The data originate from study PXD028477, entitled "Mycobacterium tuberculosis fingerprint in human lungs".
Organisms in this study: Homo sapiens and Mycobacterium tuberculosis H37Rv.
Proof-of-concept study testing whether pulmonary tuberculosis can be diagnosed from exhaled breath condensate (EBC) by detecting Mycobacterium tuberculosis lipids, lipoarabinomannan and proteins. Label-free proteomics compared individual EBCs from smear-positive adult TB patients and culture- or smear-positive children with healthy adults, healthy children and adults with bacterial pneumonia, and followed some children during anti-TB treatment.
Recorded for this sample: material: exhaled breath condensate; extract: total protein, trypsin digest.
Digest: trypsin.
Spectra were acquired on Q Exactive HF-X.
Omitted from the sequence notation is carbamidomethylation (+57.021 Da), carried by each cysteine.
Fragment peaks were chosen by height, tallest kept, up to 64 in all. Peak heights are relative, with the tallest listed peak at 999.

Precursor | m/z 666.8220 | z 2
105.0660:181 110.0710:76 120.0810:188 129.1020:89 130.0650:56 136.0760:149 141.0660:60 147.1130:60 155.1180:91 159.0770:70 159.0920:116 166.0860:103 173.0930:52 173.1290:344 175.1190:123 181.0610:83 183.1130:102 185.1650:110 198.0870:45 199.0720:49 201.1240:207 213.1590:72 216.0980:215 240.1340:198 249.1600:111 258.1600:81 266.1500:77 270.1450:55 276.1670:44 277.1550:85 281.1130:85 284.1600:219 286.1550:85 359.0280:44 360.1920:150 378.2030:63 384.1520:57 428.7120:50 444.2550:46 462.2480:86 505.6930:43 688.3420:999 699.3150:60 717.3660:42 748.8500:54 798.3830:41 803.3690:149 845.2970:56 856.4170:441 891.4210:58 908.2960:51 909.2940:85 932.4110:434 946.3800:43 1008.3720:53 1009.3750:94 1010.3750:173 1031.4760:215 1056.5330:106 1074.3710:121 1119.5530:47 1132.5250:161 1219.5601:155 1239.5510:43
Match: ISTVEDPEWTR
Est. probability: 0.90
Elemental formula: C58H89N15O21 | Monoisotopic mass: 1331.6357 Da | Precursor mass error: -4.7 ppm | Organism: Mycobacterium tuberculosis
Peak assignments: 159.09: Imm-W; 173.13: a2; 175.12: y1; 183.11: b2-H2O; 201.12: b2; 276.17: y2; 284.16: b3-H2O; 462.25: y3; 688.34: y5; 803.37: y6; 932.41: y7; 1031.48: y8; 1132.53: y9; 1219.56: y10
Another precursor seems to contribute: YLTVPAEDATPR/2 at m/z 666.84, with 277.16: b2; 378.20: b3; 444.26: y4; 856.42: y8; 1056.53: y10